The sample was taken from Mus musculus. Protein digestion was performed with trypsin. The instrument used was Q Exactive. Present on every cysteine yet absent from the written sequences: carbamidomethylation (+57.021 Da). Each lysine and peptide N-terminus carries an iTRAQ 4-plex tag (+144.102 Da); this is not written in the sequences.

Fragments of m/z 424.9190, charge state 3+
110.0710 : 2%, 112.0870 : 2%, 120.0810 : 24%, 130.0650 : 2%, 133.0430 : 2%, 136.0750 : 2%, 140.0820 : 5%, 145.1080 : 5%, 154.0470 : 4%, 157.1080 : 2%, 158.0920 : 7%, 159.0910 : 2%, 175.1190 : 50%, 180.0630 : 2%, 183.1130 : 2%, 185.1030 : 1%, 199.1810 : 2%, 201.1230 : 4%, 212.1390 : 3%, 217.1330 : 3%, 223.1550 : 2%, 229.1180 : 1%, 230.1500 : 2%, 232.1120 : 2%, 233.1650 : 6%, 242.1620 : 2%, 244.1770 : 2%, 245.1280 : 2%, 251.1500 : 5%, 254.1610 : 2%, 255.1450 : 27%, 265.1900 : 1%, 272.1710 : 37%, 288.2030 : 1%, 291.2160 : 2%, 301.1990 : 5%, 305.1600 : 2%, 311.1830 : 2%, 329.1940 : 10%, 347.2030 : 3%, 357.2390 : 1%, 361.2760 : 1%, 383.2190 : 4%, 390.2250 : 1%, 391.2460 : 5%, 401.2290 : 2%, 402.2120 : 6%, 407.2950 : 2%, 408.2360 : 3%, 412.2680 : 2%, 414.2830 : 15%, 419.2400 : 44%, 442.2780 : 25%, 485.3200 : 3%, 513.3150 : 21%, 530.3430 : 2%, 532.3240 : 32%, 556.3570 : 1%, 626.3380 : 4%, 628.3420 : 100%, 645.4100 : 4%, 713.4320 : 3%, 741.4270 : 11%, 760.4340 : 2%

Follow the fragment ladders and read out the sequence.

The neutral mass of the precursor (m/z 424.9190, 3+) is 1271.735 Da.

y-ion series, C-terminus onward, starting at 19.018 (water plus a proton):
y1 175.1190: +156.1012 = R
y2 272.1710: +97.0520 = P
y3 419.2400: +147.0690 = F
y4 532.3240: +113.0840 = L/I
y5 645.4100: +113.0860 = L/I
y6 760.4340: +115.0240 = D
Difference between MH+ and the last y ion: 512.31 = a gap (residues unknown)

The b-ion series, read from the N-terminus, with a start of 1.007 (one proton):
b1 242.1620: +241.1547 = P with the terminal +144.10
b2 329.1940: +87.0320 = S
b3 442.2780: +113.0840 = L/I
b4 513.3150: +71.0370 = A
b5 628.3420: +115.0270 = D
b6 741.4270: +113.0850 = L/I

The assignment is PSLADLLFPR, and calculation gives its mass as 1271.736 Da. The ladders do not distinguish L from I.

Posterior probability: 99%
Ion assignments: 112.0870: R-NH3 immonium | 120.0810: F immonium | 145.1080: whole tag | 157.1080: y1-H2O | 158.0920: y1-NH3 | 175.1190: y1 | 183.1130: int(SL-H2O) | 201.1230: int(SL) | 217.1330: int(FP-CO) | 229.1180: int(DL) | 242.1620: b1 | 245.1280: int(FP) | 254.1610: y2-H2O | 255.1450: y2-NH3 | 272.1710: y2 | 301.1990: a2 | 311.1830: b2-H2O | 329.1940: b2 | 401.2290: y3-H2O | 402.2120: y3-NH3 | 414.2830: a3 | 419.2400: y3 | 442.2780: b3 | 485.3200: a4 | 513.3150: b4 | 532.3240: y4 | 628.3420: b5 | 645.4100: y5 | 713.4320: a6 | 741.4270: b6 | 760.4340: y6